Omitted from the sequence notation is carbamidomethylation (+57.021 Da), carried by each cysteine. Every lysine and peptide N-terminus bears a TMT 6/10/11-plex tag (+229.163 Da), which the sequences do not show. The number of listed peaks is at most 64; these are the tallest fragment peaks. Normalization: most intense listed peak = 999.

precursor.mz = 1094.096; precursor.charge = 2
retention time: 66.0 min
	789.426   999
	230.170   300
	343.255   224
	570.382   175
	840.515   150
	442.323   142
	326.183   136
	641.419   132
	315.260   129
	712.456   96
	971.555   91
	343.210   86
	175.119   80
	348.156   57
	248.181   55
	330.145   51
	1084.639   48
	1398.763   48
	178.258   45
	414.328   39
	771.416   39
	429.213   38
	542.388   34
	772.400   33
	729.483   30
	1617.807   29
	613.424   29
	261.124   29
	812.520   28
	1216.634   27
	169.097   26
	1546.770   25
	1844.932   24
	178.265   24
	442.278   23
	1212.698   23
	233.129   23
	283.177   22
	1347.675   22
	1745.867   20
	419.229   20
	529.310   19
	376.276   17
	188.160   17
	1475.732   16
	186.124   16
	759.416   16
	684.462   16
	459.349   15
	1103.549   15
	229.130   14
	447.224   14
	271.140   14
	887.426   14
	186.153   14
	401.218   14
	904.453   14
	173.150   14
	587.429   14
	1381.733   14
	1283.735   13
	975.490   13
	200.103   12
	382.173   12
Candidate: LVQAAQMLQADPYSVPAR [confident, 99%]
Chemical formula: C94[13C]4H160N25[15N]O28S
Matched intensity: 90%
Bonds covered: 15 of 17
Order not fixed by the main ion series: P12-Y13, P16-A17
Fragment assignments:
	789.426   999 y7
	230.170   300 tag ion
	343.255   224 b1
	570.382   175 b3
	840.515   150 b6
	442.323   142 b2
	326.183   136 y3-17
	641.419   132 b4
	315.260   129 a1
	712.456   96 b5
	971.555   91 b7
	343.210   86 y3
	175.119   80 y1
	348.156   57 int. PYS
	248.181   55 ?
	330.145   51 int. PYS-18
	1084.639   48 b8
	1398.763   48 b11
	178.258   45 ?
	414.328   39 a2
	771.416   39 y7-18
	429.213   38 ?
	542.388   34 a3
	772.400   33 y7-17
	729.483   30 ?
	1617.807   29 y15
	613.424   29 a4
	261.124   29 int. PY
	812.520   28 a6
	1216.634   27 y11
	169.097   26 int. PA
	1546.770   25 y14
	1844.932   24 y17
	178.265   24 ?
	442.278   23 y4
	1212.698   23 b9
	233.129   23 int. PY-28
	283.177   22 ?
	1347.675   22 y12
	1745.867   20 y16
	419.229   20 ?
	529.310   19 y5
	376.276   17 ?
	188.160   17 ?
	1475.732   16 y13
	186.124   16 ?
	759.416   16 ?
	684.462   16 a5
	459.349   15 ?
	1103.549   15 y10
	229.130   14 y2-17
	447.224   14 int. PYSV
	271.140   14 int. QAA
	887.426   14 y8-17
	186.153   14 ?
	401.218   14 ?
	904.453   14 y8
	173.150   14 ?
	587.429   14 ?
	1381.733   14 b11-17
	1283.735   13 b10
	975.490   13 y9
	200.103   12 int. QA
	382.173   12 ?

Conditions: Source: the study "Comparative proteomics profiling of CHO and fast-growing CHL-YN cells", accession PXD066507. The sample is from Cricetulus griseus. Sample details: tmt channels: CHO-K1-IgG cells, CHL-YN-IgG cells, lung tissue (triplicates); fraction: 24. Proteins were digested with trypsin. Instrument: Orbitrap Fusion Lumos; fragmentation: HCD.